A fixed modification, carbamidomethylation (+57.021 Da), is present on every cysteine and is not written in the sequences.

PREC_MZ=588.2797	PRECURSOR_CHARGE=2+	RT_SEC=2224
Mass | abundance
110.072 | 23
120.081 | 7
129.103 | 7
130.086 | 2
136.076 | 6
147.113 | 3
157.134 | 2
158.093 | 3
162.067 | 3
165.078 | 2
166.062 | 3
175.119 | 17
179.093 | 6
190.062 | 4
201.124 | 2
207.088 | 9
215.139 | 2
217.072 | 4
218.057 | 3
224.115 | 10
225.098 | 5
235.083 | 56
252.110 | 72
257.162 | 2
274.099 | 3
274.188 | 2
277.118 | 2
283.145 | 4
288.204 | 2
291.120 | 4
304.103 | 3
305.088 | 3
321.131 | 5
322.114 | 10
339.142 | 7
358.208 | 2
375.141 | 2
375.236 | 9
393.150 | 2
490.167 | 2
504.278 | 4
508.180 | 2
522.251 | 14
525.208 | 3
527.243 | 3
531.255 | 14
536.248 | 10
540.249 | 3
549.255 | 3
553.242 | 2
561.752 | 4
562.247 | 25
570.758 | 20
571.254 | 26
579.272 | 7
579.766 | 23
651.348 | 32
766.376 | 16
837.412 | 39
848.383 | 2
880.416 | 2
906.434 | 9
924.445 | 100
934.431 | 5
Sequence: NHSADFETVR
How sure: almost certain, 99%
Close rivals: nothing close
Precursor error: +6.9 ppm
Protein: Actin-related protein 2 (ACTR2, P61160)
Residues: 205-214
Species: Homo sapiens
Order not shown by the fragments: none
Ions assigned:
110.072  H immonium
120.081  F immonium
158.093  y1-NH3
175.119  y1
201.124  internal-TV
207.088  internal-HS-H2O
224.115  a2
225.098  internal-HS
235.083  b2-NH3
252.110  b2
257.162  y2-NH3
274.188  y2
277.118  internal-FE
321.131  b3-H2O
322.114  b3-NH3
339.142  b3
358.208  y3-NH3
375.236  y3
393.150  b4-NH3
504.278  y4
508.180  b5-NH3
522.251  y9-H2O²⁺
525.208  b5
531.255  y9²⁺
579.272  precursor-H2O²⁺
579.766  precursor-NH3²⁺
651.348  y5
766.376  y6
837.412  y7
906.434  y8-H2O
924.445  y8

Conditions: The sample is from Homo sapiens. Fragmentation: HCD.